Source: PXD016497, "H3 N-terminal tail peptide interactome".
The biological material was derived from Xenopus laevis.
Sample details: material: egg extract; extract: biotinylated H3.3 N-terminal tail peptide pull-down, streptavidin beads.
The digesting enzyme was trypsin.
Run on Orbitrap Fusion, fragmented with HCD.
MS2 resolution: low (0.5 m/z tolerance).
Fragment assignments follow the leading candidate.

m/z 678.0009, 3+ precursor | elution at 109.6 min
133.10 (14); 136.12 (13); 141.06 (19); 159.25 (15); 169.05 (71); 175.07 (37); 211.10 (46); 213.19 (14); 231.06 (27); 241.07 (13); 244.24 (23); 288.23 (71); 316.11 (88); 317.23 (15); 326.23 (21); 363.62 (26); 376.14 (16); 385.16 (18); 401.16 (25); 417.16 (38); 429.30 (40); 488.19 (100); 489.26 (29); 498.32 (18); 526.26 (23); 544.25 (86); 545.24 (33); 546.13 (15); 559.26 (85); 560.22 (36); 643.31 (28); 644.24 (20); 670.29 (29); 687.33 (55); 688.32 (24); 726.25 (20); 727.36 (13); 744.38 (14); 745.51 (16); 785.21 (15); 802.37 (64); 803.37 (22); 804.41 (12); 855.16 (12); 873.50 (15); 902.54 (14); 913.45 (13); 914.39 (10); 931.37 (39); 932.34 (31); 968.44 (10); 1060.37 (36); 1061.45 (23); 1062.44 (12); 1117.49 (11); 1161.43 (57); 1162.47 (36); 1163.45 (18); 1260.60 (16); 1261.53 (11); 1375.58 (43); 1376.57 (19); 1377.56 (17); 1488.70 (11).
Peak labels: {"y_1 +R": 175.07, "y_2 +L": 288.23, "y_3 +E": 417.16, "y_4 +A": 488.19, "y_5 +A": 559.26, "y_6 +Q": 687.33, "y_7 +D": 802.37, "y_8 +E": 931.37, "y_9 +E": 1060.37, "y_10 +T": 1161.43, "y_11 +V": 1260.60, "y_12 +D": 1375.58, "y_13 +I": 1488.70, "y_16++ +PAF": 902.54, "b_3 +[Acetyl]-SVP": 326.23, "b_5 +AF": 544.25, "y_6-NH3": 670.29, "y_8-H2O": 913.45, "b_2-H2O": 211.10, "b_5-H2O": 526.26, "a_7": 744.38, "y_4 iso1": 489.26, "b_5 iso1": 545.24, "y_5 iso1": 560.22, "y_7 iso1": 803.37, "y_9 iso1": 1061.45, "y_10 iso1": 1162.47, "y_11 iso1": 1261.53, "y_12 iso1": 1376.57}
Leading candidate: [Acetyl]-SVPAFIDVTEEDQAAELR, 99%
Molecular formula: C88H138N22O33
Error: +0.6 ppm
Share of listed intensity explained: 60%
Bond coverage: 15 of 17
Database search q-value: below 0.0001
Measured neutral mass: 2030.981 Da